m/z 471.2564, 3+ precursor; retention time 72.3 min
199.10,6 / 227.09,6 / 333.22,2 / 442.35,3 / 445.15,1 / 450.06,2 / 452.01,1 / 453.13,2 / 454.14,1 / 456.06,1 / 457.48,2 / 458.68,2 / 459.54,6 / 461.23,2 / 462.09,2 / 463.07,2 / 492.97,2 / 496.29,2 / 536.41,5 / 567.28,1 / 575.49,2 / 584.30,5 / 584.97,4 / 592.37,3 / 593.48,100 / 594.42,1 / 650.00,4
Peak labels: 199.10 -> a(2), 227.09 -> b(2), 442.35 -> y(8)²⁺, 458.68 -> b(9)²⁺, 492.97 -> y(9)²⁺, 496.29 -> y(4), 536.41 -> y(10)²⁺, 593.48 -> y(11)²⁺, 650.00 -> y(12)²⁺
Peptide matches:
1. LINSTSTKAYASR (confidence 99%)
Elemental formula: C60H102N18O21
Precursor mass error: +0.5 ppm
Share of listed intensity explained: 77%
Bond coverage: 6 of 12
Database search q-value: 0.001
From protein: Lipoxygenase (KIW84_045830, A0A9D4XK01)
Protein's organism: Pisum sativum
Order taken from the database: S6-A9, Y10-R13

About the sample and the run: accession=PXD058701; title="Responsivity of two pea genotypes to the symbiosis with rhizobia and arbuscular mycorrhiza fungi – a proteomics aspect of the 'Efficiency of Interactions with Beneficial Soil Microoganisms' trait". The sample originates from Lathyrus oleraceus. Conditions of this sample: strain: k-8274 (cv. Vendevil, highly responsive); material: root; treatment: Rhizobium leguminosarum bv. viciae RCAM 1026 + arbuscular mycorrhizal fungi; time: 4 weeks growth; medium: non-sterile soil. The proteins underwent trypsin digestion. Instrument: LTQ Orbitrap; fragmentation: CID. The fragment scans are low resolution (about ±0.5 m/z).